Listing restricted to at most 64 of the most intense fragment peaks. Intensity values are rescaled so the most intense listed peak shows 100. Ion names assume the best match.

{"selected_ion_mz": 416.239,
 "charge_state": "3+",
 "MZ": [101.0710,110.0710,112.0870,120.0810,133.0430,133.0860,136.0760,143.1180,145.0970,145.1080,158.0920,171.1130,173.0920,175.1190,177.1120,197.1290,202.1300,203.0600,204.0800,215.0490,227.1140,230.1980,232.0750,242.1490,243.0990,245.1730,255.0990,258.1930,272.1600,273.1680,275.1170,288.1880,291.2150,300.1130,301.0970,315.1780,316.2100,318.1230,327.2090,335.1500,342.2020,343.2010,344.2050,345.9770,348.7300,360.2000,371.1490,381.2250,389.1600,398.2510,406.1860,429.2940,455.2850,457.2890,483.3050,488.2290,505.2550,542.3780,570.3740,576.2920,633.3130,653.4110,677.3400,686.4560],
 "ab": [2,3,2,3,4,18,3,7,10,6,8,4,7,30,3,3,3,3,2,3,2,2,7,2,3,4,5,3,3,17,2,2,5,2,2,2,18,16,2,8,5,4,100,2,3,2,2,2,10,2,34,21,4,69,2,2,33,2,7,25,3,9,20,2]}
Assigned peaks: 175.1190 y1 +R, 335.1500 y2 +C[Carbamidomethyl], 406.1860 y3 +A, 505.2550 y4 +V, 576.2920 y5 +A, 677.3400 y6 +T, 202.1300 b1 +[iTRAQ4plex]-G, 273.1680 b2 +A, 344.2050 b3 +A, 457.2890 b4 +L, 570.3740 b5 +I, 158.0920 y1-NH3, 318.1230 y2-NH3, 389.1600 y3-NH3, 488.2290 y4-NH3, 653.4110 b6-H2O, 245.1730 a2, 316.2100 a3, 429.2940 a4, 542.3780 a5, 143.1180 int AV-CO, 145.0970 int TA-CO, 171.1130 int AV, 173.0920 int TA, 204.0800 int AC[Carbamidomethyl]-CO, 232.0750 int AC[Carbamidomethyl], 242.1490 int AVA, 272.1600 int TAV, 112.0870 R-NH3 immonium, 133.0430 C(cam) immonium, 145.1080 cleaved tag
Match: [iTRAQ4plex]-GAALITAVAC[Carbamidomethyl]R 99%
Protein match: Hexokinase-2 (Hk2, O08528)
Taxon: Mus musculus
Stretches of unproven order: none

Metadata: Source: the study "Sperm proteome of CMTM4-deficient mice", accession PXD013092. The sample was taken from Mus musculus. The sample: material: sperm; itraq mix: Cmtm4 knockout and wild type. The protease here was trypsin. The spectra were recorded on Q Exactive.